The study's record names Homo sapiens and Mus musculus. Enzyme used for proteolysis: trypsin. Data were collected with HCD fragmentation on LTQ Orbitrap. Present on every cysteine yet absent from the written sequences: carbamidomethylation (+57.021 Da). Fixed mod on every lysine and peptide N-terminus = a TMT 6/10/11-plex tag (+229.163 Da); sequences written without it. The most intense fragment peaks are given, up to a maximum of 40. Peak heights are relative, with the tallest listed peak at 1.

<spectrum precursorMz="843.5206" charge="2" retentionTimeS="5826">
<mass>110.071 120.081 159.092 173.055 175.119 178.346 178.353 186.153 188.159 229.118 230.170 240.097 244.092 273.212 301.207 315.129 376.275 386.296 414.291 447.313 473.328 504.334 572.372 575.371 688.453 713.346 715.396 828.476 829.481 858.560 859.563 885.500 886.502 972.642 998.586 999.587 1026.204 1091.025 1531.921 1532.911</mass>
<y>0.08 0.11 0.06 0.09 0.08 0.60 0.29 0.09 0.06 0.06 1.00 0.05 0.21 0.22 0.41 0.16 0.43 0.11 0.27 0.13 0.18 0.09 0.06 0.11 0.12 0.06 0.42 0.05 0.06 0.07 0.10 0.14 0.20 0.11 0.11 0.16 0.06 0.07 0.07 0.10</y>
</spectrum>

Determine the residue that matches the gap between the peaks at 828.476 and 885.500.
Spacing 57.024 -> glycine (G), residue mass 57.021.

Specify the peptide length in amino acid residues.
Residues: 11.

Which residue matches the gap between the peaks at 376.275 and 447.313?
The spacing comes out at 71.038. That corresponds to alanine (A), residue mass 71.037.

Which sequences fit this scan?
{"ALWDLGIIQAK": "very strong, 99%"}

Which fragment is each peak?
230.170 is intact tag; 376.275 is y1; 715.396 is b4; 301.207 is b1; 414.291 is b2; 273.212 is a1; 885.500 is b6; 447.313 is y2; 688.453 is y4; 998.586 is b7; 575.371 is y3; 386.296 is a2; 858.560 is y6; 159.092 is imm(W); 572.372 is a3; 829.481 is b5 isotope; 828.476 is b5